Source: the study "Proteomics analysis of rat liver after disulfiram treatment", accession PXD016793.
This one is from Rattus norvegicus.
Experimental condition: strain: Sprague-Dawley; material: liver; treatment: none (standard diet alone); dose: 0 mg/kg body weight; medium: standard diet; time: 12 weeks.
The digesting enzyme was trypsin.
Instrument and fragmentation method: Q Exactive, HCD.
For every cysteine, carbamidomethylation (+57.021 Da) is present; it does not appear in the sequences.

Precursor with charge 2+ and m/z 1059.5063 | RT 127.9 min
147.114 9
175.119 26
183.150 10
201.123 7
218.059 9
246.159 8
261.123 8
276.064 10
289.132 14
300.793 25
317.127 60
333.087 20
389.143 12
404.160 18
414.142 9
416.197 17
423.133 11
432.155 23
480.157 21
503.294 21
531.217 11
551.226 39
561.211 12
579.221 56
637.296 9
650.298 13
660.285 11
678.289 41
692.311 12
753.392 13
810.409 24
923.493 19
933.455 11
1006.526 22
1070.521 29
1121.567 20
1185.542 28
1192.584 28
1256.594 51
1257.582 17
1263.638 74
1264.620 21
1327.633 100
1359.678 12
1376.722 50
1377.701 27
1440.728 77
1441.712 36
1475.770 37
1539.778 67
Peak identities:
- 175.119: y1
- 201.123: int SL
- 218.059: int CG
- 246.159: y2
- 276.064: int DC
- 317.127: int CGV
- 333.087: int DCG
- 416.197: int CGVV
- 423.133: b3
- 432.155: int DCGV
- 480.157: b4
- 503.294: y5
- 551.226: a5
- 561.211: b5-H2O
- 579.221: b5
- 650.298: a6
- 660.285: b6-H2O
- 678.289: b6
- 753.392: y7
- 810.409: y8
- 923.493: y9
- 933.455: b9
- 1006.526: y10-CH4SO
- 1070.521: y10
- 1185.542: y11
- 1256.594: y12
- 1263.638: y13-CH4SO
- 1327.633: y13
- 1376.722: y14-CH4SO
- 1440.728: y14
- 1539.778: y15
ID: FDCGVVIAADM[+15.9949]LGSYGSLAR
Reliability: 99%
Modifications: oxidation on M11
Chemical formula: C91H144N24O30S2
Precursor error: +2.8 ppm
Explained intensity: 74%
Cleavages seen: 14 of 19
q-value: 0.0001
Organism: Rattus norvegicus
Order taken from the database: F1-C3, S14-Y15, G16-L18